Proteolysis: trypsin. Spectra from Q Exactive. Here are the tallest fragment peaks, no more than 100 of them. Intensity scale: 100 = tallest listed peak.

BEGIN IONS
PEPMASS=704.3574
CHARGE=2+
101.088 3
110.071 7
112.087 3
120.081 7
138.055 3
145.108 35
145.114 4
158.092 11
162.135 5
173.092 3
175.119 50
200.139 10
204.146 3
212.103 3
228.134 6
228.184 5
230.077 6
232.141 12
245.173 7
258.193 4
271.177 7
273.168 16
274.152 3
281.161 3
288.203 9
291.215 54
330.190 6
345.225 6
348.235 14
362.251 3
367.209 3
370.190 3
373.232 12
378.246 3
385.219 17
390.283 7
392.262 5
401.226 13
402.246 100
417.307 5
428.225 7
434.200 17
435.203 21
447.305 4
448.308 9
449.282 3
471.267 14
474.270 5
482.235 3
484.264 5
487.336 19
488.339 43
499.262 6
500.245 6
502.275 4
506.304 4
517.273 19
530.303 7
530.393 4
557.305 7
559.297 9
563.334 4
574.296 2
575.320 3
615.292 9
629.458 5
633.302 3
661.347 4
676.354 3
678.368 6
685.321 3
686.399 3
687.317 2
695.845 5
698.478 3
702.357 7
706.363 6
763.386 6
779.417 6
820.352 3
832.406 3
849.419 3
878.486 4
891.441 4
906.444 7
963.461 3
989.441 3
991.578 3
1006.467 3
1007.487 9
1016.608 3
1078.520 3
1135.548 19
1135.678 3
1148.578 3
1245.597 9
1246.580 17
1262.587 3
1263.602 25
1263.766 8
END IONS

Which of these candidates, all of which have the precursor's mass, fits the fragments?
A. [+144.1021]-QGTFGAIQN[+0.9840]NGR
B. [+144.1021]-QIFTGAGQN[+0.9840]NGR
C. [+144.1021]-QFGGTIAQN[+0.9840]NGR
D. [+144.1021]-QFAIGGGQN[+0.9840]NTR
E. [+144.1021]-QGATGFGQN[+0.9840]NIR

E - [+144.1021]-QGATGFGQN[+0.9840]NIR.

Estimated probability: 99%
Peak labels:
- 402.246: y3
- 175.119: y1
- 145.108: whole tag
- 1135.548: y11
- 517.273: y4
- 385.219: y3-NH3
- 273.168: b1
- 401.226: b3
- 373.232: a3
- 158.092: y1-NH3
- 200.139: int. NI-CO
- 288.203: y2
- 559.297: b5
- 1007.487: y9
- 120.081: imm. F
- 245.173: a1
- 906.444: y8
- 702.357: y6
- 271.177: y2-NH3
- 230.077: int. N[+0.9840]N
- 499.262: y4-H2O
- 228.134: int. NI
- 330.190: b2
- 678.368: a6
- 706.363: b6
- 500.245: y4-NH3
- 763.386: b7
- 484.264: b4-H2O
- 695.845: prec-NH3²⁺
- 891.441: b8
- 502.275: b4
- 849.419: y7
- 989.441: b9-NH3
- 112.087: imm. R-NH3
- 1006.467: b9
- 173.092: int. AT
- 685.321: y6-NH3
- 1078.520: y10